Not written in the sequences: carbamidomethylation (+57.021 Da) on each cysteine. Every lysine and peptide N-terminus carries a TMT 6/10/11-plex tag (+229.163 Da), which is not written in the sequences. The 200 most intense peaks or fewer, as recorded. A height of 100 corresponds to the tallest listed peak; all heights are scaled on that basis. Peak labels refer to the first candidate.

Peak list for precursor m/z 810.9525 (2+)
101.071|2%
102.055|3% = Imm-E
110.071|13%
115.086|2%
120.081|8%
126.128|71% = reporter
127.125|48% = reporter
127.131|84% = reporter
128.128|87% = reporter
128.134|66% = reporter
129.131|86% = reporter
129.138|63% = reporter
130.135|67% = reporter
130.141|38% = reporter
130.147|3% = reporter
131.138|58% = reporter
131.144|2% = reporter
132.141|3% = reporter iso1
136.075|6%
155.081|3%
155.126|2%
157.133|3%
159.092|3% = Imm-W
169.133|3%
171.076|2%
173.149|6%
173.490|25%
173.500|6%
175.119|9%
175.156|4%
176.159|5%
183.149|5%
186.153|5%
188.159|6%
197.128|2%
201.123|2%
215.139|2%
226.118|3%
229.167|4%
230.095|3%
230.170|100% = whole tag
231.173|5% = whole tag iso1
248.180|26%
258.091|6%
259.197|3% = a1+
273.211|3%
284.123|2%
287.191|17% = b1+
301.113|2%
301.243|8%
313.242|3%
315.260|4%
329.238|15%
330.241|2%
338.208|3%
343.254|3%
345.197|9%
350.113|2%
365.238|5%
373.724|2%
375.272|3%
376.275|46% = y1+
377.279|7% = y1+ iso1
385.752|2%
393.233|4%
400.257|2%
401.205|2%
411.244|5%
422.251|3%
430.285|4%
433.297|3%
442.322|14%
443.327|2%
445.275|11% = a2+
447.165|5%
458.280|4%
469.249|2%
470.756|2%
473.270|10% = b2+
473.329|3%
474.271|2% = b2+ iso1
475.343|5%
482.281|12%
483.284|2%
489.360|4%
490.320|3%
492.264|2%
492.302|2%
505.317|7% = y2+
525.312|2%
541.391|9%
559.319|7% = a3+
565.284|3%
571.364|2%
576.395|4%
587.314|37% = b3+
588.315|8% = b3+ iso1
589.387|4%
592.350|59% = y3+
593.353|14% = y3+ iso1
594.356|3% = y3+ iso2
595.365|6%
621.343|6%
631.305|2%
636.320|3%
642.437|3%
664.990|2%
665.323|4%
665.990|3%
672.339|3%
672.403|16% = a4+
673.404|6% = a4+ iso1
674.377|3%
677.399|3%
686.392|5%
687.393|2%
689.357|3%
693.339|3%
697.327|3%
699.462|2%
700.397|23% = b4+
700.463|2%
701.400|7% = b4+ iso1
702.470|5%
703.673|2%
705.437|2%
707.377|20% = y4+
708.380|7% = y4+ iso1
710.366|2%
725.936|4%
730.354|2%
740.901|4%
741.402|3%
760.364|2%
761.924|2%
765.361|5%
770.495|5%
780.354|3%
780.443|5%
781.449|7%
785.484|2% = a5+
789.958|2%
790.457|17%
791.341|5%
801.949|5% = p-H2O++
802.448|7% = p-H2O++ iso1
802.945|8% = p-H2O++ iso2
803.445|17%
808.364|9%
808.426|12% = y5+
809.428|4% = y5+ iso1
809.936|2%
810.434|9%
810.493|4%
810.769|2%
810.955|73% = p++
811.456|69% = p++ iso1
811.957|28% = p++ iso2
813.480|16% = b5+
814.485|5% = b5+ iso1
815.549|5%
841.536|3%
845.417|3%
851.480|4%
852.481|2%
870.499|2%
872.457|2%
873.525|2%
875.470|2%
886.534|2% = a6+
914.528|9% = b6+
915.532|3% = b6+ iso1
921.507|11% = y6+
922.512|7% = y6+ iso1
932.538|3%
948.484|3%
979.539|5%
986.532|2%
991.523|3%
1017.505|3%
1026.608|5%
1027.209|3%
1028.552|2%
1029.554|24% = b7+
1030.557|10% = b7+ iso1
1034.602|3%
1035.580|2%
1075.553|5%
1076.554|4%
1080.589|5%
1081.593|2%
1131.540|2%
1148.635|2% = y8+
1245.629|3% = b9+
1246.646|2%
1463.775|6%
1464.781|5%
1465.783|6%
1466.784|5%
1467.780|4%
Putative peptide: GWNILTN(+0.98)SEK
Assignment confidence: firm, 99%
PTMs: deamidation on N7
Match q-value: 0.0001
Neutral mass: 1619.890 Da
Stretches of unproven order: none

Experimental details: Origin (species): Sus scrofa domesticus. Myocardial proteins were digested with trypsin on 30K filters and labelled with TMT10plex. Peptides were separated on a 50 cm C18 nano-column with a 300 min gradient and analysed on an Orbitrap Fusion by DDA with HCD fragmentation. Sample details: strain: Large White; material: myocardial tissue. Protease for the digest: trypsin. Which instrument and fragmentation? Orbitrap Fusion and HCD.